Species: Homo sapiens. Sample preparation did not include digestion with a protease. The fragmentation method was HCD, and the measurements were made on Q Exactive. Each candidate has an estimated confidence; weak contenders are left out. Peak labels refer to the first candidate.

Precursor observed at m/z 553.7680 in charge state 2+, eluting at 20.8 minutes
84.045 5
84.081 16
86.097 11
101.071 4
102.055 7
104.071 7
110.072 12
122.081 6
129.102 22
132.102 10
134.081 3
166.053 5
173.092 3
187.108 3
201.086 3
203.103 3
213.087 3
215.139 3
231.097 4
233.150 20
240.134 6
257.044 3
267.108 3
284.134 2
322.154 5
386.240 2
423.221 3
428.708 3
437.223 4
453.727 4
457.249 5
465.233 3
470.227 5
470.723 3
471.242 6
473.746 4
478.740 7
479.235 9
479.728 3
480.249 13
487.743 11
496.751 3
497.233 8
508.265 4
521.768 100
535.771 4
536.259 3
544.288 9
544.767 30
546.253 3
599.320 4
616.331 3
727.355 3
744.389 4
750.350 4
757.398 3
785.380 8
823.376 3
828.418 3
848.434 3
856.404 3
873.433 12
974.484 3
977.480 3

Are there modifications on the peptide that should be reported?
Yes. Modification entry: oxidation on M9.

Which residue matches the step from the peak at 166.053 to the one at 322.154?
Subtraction gives 156.101, which matches the residue mass of arginine (R) (156.101).

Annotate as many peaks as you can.
ion	m/z
y1	166.053
y2	322.154
y6	750.350
y7++	453.727
b2	201.086
b5	599.320
b7	785.380
b8++	471.242
a2	173.092
precursor-CH4SO++	521.768
precursor-H2O++	544.767
Imm-E-H2O	84.045
Imm-L/I	86.097
Imm-E	102.055

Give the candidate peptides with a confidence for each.
AERLEADRM(ox) [confident]
Likely also present: KEKTEQETL, charge 2, m/z 553.29; its peaks: y1 132.102, y2 233.150, b3 386.240, b5 616.331, b6 744.389, y7 848.434, b7 873.433, b8 974.484, y8 977.480